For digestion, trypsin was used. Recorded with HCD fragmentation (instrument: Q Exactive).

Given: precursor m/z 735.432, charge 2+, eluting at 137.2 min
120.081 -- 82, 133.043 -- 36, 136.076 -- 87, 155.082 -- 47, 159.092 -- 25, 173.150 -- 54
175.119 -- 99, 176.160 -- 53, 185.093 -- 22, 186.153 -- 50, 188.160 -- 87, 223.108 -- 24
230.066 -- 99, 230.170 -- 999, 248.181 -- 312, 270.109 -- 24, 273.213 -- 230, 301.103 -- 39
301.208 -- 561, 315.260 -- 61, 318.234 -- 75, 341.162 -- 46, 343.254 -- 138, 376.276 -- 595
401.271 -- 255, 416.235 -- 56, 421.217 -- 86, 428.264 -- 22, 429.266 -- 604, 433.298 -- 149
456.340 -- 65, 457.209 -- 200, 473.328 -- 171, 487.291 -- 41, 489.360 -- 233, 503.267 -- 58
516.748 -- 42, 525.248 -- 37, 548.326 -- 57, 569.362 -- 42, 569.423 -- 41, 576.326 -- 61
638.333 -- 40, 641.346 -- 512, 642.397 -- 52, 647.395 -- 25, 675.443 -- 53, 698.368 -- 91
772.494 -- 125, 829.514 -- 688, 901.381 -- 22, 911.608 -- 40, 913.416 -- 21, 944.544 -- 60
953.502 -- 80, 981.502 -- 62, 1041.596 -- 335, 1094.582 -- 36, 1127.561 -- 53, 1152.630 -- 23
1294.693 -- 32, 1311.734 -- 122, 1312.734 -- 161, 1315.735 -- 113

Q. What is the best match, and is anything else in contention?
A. [TMT6plex]-AQPDGPWLK[TMT6plex]
Certainty: almost certain
Close rivals: none found

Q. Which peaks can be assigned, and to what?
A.
155.082 internal GP
159.092 Imm-W
230.170 intact tag
270.109 internal PDG
273.213 a1
301.208 b1
341.162 internal GPW
376.276 y1
401.271 a2
429.266 b2
489.360 y2
576.326 y8-18^2+
641.346 b4
675.443 y3
698.368 b5
772.494 y4
829.514 y5
944.544 y6
953.502 a7
981.502 b7
1041.596 y7
1094.582 b8
1152.630 y8-17